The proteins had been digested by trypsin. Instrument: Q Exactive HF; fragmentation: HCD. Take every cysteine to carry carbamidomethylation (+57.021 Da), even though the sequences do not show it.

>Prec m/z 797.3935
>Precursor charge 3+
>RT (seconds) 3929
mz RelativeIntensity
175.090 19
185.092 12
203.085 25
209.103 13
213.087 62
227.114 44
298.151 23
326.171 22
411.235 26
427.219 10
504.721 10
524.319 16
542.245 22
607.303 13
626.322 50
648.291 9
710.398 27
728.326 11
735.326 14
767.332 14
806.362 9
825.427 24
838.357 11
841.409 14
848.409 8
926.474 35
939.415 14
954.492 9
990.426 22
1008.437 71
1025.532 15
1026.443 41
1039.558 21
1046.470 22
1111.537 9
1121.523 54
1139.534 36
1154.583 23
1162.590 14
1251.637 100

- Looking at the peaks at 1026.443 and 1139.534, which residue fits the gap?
  The two peaks differ by 113.091; this matches leucine or isoleucine (L/I), residue mass 113.084.

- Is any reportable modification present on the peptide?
  None.

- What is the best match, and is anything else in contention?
  AMAPVHCATSIPDLTDWLLAHA
Est. probability: 99%

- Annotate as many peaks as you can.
  1251.64: y11, 1008.44: b10-H2O, 213.09: internal PD, 1121.52: b11-H2O, 626.32: y11++, 227.11: y2, 1026.44: b10, 1139.53: b11, 926.47: y8, 710.40: y6, 411.24: y4, 203.09: b2, 825.43: y7, 1154.58: y10, 298.15: y3, 542.25: internal PDLTD, 326.17: internal IPD, 1039.56: y9, 175.09: a2, 524.32: y5, 767.33: b7, 939.42: b9, 209.10: y2-H2O, 607.30: b6, 185.09: internal PD-CO, 728.33: internal PDLTDW, 504.72: b10-H2O++, 427.22: internal PDLT, 1111.54: a11